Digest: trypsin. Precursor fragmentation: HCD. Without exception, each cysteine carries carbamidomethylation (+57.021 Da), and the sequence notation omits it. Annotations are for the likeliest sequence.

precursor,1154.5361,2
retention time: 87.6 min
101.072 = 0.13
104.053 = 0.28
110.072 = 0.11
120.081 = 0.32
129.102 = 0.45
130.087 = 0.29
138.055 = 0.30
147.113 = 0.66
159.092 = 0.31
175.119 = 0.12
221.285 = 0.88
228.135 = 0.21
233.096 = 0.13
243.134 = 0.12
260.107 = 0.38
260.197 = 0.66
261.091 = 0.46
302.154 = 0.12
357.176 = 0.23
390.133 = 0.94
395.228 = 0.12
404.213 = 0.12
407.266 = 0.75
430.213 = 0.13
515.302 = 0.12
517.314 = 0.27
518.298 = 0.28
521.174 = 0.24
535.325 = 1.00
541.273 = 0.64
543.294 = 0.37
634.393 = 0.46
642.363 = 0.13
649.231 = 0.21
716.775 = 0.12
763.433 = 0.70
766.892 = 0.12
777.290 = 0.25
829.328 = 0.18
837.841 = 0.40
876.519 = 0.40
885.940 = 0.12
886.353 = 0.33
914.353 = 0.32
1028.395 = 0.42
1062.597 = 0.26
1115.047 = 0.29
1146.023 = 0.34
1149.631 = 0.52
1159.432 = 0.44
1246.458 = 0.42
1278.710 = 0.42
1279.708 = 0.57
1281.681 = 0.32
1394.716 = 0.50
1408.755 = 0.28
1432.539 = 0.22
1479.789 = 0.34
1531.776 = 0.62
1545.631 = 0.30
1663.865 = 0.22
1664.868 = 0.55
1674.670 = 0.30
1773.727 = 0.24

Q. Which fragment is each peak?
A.
- y1, 147.113
- y2, 260.197
- y3, 407.266
- y4, 535.325
- y5, 634.393
- y6, 763.433
- y7, 876.519
- y8, 1062.597
- y9, 1149.631
- y11, 1394.716
- y12, 1531.776
- b2, 261.091
- b3, 390.133
- b4, 521.174
- b5, 649.231
- b6, 777.290
- b7, 914.353
- b8, 1028.395
- b9, 1159.432
- b10, 1246.458
- b11, 1432.539
- b11++, 716.775
- b12, 1545.631
- b13, 1674.670
- b13++, 837.841
- b14, 1773.727
- y1-H2O, 129.102
- y1-NH3, 130.087
- y4-H2O, 517.314
- y4-NH3, 518.298
- y14-NH3++, 885.940
- b13-NH3++, 829.328
- a2, 233.096
- a7, 886.353
- precursor-NH3++, 1146.023
- VQ internal, 228.135
- IE internal, 243.134
- MQ internal, 260.107
- EVQ internal, 357.176
- Imm-Q, 101.072
- Imm-M, 104.053
- Imm-H, 110.072
- Imm-F, 120.081
- Imm-W, 159.092

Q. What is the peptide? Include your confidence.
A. MEEMQQHNMSWIEVQFLK - near certain
Likely also present: GIMQLVGQAEPESVLLVHGEAK/2 at m/z 1153.12, with b3 302.154, y4 404.213, b4 430.213, y5 541.273, b5 543.294, b6 642.363, y12 1278.710, y16 1663.865